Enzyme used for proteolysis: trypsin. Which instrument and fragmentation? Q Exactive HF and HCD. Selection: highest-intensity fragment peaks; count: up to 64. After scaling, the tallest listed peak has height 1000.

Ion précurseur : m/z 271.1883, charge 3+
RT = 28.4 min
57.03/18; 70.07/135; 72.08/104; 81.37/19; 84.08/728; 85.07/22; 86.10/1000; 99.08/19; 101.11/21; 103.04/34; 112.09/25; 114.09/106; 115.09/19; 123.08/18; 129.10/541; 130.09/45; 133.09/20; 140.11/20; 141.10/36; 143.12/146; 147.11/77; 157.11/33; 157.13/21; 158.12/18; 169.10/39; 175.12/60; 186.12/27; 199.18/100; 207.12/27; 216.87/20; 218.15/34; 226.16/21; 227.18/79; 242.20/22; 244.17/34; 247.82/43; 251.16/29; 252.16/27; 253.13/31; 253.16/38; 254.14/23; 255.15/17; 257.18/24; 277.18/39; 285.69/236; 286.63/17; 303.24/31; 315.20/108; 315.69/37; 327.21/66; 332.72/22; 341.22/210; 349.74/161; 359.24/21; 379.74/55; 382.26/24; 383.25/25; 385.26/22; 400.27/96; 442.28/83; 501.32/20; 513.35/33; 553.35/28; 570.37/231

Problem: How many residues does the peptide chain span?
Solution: Residues: 7.

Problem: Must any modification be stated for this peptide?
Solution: No.

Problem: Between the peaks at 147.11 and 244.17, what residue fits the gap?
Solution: The distance between the peaks is 97.06, which fits the residue mass of proline (P), 97.05.

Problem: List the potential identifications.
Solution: LKGIRPK (prob. 99%)

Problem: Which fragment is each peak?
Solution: 147.11 [y1], 244.17 [y2], 400.27 [y3], 513.35 [y4], 257.18 [y4++], 570.37 [y5], 285.69 [y5++], 349.74 [y6++], 129.10 [y1-H2O], 130.09 [y1-NH3], 226.16 [y2-H2O], 553.35 [y5-NH3], 277.18 [y5-NH3++], 341.22 [y6-NH3++], 141.10 [b3-H2O++], 186.12 [KG internal], 327.21 [GIR internal], 70.07 [imm. P], 84.08 [imm. K-NH3], 86.10 [imm. L/I], 101.11 [imm. K], 112.09 [imm. R-NH3]

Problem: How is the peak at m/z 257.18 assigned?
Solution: m/z: 257.18 | Ion: y4++ | Description: the last 4 residues (IRPK), charge 2+